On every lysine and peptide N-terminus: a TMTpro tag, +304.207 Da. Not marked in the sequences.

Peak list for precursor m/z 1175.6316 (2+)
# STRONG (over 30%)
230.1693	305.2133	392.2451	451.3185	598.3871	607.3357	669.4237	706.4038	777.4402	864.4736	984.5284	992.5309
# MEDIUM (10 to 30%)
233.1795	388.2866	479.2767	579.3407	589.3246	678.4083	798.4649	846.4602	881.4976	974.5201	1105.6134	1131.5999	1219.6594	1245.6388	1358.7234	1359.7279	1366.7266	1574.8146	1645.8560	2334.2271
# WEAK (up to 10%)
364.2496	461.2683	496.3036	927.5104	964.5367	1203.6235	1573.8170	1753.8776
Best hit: SSQVASQLNFGEEAFK
Confidence: 99%
Other candidates: none found
Matched intensity: 84% | Bonds covered: 15 of 15 | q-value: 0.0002
Assignments:
whole tag	305.2133
a1	364.2496
b1	392.2451
y1	451.3185
b2-H2O	461.2683
b2	479.2767
a3	579.3407
b3-H2O	589.3246
y2	598.3871
b3	607.3357
y3	669.4237
a4	678.4083
b4	706.4038
b5	777.4402
y4	798.4649
b6-H2O	846.4602
b6	864.4736
y5	927.5104
a7	964.5367
b7-H2O	974.5201
y6	984.5284
b7	992.5309
b8	1105.6134
y7	1131.5999
b9	1219.6594
y8	1245.6388
y9	1358.7234
b10	1366.7266
y11	1573.8170

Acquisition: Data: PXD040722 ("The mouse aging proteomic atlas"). Organism of origin: Mus musculus. Digestion of the proteins employed trypsin. Instrument for these spectra: Orbitrap Fusion Lumos.